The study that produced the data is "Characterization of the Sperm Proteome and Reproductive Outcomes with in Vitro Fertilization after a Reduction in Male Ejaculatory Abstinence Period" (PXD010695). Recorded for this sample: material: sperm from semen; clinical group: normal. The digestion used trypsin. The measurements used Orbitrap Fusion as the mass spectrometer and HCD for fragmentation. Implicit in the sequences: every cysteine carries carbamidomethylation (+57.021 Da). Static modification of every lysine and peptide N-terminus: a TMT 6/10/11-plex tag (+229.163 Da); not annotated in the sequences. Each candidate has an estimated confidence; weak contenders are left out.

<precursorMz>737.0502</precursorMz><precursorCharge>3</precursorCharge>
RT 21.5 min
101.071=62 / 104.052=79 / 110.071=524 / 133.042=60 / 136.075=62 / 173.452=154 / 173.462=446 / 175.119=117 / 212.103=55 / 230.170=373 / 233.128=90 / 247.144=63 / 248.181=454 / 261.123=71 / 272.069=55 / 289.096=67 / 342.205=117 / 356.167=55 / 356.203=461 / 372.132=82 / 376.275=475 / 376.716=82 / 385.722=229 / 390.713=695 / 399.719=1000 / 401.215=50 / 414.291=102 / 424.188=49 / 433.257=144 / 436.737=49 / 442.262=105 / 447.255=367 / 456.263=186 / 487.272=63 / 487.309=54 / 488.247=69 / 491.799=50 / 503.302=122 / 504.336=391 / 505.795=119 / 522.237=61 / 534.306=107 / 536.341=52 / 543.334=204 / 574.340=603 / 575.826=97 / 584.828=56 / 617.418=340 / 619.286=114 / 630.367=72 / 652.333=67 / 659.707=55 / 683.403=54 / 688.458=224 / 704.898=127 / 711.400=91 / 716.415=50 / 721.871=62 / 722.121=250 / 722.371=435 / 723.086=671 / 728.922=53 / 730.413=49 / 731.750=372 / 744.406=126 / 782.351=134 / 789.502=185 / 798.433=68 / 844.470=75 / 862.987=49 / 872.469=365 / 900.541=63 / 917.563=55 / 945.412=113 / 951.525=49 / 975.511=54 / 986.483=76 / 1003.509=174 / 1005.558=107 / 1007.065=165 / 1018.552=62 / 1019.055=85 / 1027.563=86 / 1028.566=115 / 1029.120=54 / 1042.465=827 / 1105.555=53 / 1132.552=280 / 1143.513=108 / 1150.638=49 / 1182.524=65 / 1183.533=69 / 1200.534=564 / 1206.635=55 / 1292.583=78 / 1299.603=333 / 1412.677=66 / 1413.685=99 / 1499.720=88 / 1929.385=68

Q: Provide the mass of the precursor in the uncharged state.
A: 2208.129 Da = 3 × (m/z − 1.00728).

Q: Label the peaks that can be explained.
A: 101.071: imm Q, 104.052: imm M, 133.042: imm C(cam), 230.170: cleaved tag, 376.275: y1+, 414.291: b2+, 487.309: y2-NH3+, 504.336: y2+, 543.334: b3+, 617.418: y3+, 630.367: b4+, 688.458: y4+, 716.415: a5+, 744.406: b5+, 789.502: y5+, 844.470: a6+, 872.469: b6+, 900.541: y6-NH3+, 917.563: y6+, 975.511: a7+, 986.483: b7-NH3+, 1003.509: b7+, 1132.552: b8+, 1206.635: y8+, 1292.583: b9+

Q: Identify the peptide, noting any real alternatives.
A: ALESNQMECQTALQK [99%]

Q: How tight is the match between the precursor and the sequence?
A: Calculation gives m/z 737.0501, hence an error of +0.2 ppm.

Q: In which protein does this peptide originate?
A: Coiled-coil domain-containing protein 62 (CCDC62, Q6P9F0), residues 95 to 109.